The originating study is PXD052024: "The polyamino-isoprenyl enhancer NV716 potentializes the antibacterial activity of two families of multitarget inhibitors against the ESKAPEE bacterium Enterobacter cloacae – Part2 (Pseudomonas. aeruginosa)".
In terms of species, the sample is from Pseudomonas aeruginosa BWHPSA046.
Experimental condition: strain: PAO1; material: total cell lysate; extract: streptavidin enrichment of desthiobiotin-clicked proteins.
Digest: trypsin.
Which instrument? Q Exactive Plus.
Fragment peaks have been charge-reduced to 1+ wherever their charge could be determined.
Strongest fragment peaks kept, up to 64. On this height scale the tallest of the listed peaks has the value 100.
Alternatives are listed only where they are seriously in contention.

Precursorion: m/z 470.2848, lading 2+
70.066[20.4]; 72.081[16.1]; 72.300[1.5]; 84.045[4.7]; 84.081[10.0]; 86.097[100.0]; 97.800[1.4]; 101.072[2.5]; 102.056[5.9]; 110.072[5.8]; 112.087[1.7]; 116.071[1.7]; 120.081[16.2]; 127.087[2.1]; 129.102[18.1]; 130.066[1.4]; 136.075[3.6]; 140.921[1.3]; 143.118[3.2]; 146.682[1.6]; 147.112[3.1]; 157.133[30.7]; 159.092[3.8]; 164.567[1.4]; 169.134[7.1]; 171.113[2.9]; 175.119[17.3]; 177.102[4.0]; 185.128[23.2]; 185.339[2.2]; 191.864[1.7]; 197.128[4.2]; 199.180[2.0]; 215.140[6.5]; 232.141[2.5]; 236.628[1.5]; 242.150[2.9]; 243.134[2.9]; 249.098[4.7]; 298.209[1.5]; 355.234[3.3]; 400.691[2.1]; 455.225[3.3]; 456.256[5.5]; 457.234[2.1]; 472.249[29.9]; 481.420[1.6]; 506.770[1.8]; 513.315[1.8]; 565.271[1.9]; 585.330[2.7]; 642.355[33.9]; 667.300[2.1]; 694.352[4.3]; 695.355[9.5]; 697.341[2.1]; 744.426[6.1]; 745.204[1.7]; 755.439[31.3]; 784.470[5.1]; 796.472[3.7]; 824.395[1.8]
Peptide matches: {"ALLGLPAER": "high, 95%"}
Modifications: none; Formula: C42H74N12O12; Intensity explained: 63%; Backbone bonds with an ion: 5 of 8; Neutral mass: 938.555 Da
Peak labels:
imm. L/I	86.097
y6	642.355
y7	755.439
a2	157.133
y4	472.249
b2	185.128
imm. P	70.066
y1	175.119
imm. E	102.056
imm. E-H2O	84.045
y4-NH3	455.225
b4	355.234
int(LG-CO)	143.118
int(LG)	171.113
y5	585.330
imm. R-NH3	112.087
b3	298.209
y4^2+	236.628